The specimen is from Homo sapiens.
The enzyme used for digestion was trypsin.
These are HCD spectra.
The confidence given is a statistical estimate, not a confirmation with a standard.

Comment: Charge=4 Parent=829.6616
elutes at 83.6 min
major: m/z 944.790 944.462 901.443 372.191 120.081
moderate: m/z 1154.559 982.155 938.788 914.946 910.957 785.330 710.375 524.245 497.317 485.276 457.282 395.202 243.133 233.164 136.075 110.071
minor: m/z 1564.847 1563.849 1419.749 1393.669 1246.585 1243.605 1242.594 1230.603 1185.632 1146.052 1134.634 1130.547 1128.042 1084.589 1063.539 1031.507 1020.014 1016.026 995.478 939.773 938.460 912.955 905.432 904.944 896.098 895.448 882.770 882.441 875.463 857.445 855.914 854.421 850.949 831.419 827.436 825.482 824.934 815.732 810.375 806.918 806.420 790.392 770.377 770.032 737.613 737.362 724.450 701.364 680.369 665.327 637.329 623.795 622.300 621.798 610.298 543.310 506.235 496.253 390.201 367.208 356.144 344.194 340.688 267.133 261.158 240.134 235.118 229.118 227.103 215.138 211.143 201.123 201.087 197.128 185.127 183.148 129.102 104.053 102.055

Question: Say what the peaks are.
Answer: 497.317 y4, 724.450 y6, 825.482 y7, 1084.589 y9, 1185.632 y10, 1419.749 y12, 710.375 y12(2+), 790.392 y13(2+), 855.914 y14(2+), 1154.559 y19(2+), 770.032 y19(3+), 815.732 y20(3+), 882.441 y22(3+), 901.443 y23(3+), 944.462 y24(3+), 982.155 y25(3+), 372.191 b3, 485.276 b4, 701.364 y12-H2O(2+), 1146.052 y19-NH3(2+), 854.421 b8-NH3, 496.253 b9-NH3(2+), 197.128 a2, 344.194 a3, 457.282 a4, 183.148 internal-LP-CO, 201.123 internal-SL, 211.143 internal-LP, 215.138 internal-LE-CO, 233.164 internal-LF-CO, 235.118 internal-HP, 243.133 internal-LE, 261.158 internal-LF, 390.201 internal-FLE, 395.202 internal-GSLH, 102.055 imm. E, 104.053 imm. M, 110.071 imm. H, 120.081 imm. F, 882.770 y22(3+) 13C, 944.790 y24(3+) 13C

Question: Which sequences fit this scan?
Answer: {"(pyro)-QLFLEGSLHPC(cam)NILMC(cam)PHTC(cam)VTNLPKPR": "very strong, 99%"}